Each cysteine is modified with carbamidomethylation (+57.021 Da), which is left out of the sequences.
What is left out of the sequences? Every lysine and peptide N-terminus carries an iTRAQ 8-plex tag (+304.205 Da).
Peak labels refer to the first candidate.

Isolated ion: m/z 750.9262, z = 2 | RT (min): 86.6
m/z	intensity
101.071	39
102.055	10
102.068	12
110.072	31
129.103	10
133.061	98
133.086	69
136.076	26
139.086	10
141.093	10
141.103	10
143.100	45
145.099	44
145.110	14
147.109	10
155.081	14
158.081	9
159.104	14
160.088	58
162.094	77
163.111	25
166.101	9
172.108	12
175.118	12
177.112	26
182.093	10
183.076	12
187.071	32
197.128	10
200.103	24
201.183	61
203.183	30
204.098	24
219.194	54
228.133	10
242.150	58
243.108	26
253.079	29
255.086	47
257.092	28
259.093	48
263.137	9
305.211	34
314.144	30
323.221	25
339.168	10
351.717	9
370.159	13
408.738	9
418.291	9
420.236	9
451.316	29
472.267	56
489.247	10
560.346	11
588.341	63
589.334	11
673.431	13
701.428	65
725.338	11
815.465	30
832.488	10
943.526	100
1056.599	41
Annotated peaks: 133.06 (y1 +N) | 204.10 (y2 +A) | 588.34 (b2 +PW) | 701.43 (b3 +I) | 815.47 (b4 +N) | 943.53 (b5 +Q) | 1056.60 (b6 +I) | 187.07 (y2-17) | 314.14 (y3-18) | 560.35 (a2) | 673.43 (a3) | 101.07 (imm(Q)) | 305.21 (tag ion)
Top candidate: PWINQILQAN, 99%
PTMs: only the fixed ones | Monoisotopic mass: 1499.8403 Da | Mass error: -1.6 ppm | Bond coverage: 7 of 9 | From protein: Chymase (CMA1, P23946) | Position in protein: 238-247 | Taxon: Homo sapiens | Measured neutral mass: 1499.838 Da | Residues the ladder does not order: P1-W2, L7-Q8

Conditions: This sample is of Homo sapiens origin. The protease used was trypsin. Instrument: Q Exactive.